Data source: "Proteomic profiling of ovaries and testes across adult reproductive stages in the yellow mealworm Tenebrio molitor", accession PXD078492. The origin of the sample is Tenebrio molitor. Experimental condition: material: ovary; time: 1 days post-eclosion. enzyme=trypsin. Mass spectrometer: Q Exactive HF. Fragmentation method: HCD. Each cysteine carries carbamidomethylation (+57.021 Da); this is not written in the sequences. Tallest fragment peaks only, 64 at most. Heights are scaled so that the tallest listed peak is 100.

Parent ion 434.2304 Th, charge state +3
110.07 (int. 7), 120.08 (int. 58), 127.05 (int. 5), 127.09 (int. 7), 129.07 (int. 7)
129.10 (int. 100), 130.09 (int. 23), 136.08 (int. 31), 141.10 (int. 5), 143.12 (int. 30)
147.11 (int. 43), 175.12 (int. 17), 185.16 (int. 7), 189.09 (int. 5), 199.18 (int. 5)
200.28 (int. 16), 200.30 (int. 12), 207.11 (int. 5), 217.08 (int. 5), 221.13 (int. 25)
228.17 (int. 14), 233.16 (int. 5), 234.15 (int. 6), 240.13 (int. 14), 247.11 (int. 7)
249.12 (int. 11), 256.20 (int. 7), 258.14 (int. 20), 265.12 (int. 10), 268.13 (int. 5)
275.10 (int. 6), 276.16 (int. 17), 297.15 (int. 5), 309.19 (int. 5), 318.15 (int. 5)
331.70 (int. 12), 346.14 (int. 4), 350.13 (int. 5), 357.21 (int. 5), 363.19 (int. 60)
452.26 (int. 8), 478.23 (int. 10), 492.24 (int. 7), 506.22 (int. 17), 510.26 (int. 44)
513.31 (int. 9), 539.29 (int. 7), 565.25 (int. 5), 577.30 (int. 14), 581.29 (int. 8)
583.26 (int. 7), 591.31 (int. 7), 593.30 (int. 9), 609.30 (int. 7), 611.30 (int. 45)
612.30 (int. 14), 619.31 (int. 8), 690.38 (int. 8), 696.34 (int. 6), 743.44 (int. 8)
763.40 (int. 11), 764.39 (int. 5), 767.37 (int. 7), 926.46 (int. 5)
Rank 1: VKEYGLTFSEK
Certainty: 99%
Theoretical neutral mass: 1299.6711 Da | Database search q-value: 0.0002 | Protein: Voltage-dependent anion-selective channel (GEV33_012899, A0A8J6H801) | Position in protein: 184-194 | Observed mass: 1299.669 Da | Order taken from the database: V1-K2, Y4-G5
What each peak is:
147.11  y1
276.16  y2
363.19  y3
510.26  y4
611.30  y5
228.17  b2
357.21  b3
577.30  b5
690.38  b6
129.10  y1-H2O
130.09  y1-NH3
258.14  y2-H2O
492.24  y4-H2O
297.15  y5-H2O 2+
763.40  y7-H2O
764.39  y7-NH3
926.46  y8-H2O
189.09  int. SE-CO
217.08  int. SE
221.13  int. TF-CO
249.12  int. TF
350.13  int. EYG
120.08  Imm-F
136.08  Imm-Y